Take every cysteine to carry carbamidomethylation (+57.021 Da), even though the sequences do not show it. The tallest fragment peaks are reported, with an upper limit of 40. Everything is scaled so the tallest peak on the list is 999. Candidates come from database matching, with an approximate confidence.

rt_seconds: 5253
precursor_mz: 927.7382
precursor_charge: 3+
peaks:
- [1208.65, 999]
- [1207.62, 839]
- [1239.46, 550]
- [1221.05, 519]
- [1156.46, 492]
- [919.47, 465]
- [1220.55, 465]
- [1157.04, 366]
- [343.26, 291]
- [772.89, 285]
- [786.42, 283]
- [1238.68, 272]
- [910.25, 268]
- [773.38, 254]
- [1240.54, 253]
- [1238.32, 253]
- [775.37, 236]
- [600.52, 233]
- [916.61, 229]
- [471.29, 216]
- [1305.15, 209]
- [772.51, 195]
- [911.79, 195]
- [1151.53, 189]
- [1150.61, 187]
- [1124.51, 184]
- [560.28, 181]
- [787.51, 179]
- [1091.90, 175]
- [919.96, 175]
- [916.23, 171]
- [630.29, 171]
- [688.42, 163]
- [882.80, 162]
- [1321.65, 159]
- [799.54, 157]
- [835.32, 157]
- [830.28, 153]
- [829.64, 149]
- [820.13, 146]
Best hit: THDGNSYWYNPQTDTSQWEKPAGV
Probability: 0.90
Modified residues: none
Calculated monoisotopic mass: 2780.2103 Da
Precursor mass error: -6.3 ppm
Explained intensity: 26%
From protein: WW domain-containing protein (AB1Y20_014088, A0AB34IHF2)
Position in protein: 225-248
Organism: Prymnesium parvum
Measured neutral mass: 2780.193 Da
Order not shown by the fragments: T1-Y7, W8-Y9, P11-Q17, P21-V24
Identified fragments: 1156.46 [b19++]; 343.26 [y4]; 786.42 [y7]; 1238.68 [b10]; 775.37 [b7]; 600.52 [y6]; 471.29 [y5]; 772.51 [y14++]; 1124.51 [b9]; 787.51 [y7 isotope]; 1091.90 [b18++]; 829.64 [y15++]

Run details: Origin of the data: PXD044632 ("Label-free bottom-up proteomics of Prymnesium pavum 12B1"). Taxonomy: Prymnesium parvum. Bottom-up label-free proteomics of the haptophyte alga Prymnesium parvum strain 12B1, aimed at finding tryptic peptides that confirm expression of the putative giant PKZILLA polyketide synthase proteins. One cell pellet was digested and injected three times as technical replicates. Conditions of this sample: strain: 12B1; material: lyophilized cell pellet; extract: tryptic peptides (urea/SDS lysate). Enzymatic digestion was performed using trypsin. Tandem mass spectra were obtained on Orbitrap Fusion by means of CID fragmentation. Low-resolution MS/MS; allow 0.5 m/z on fragment masses.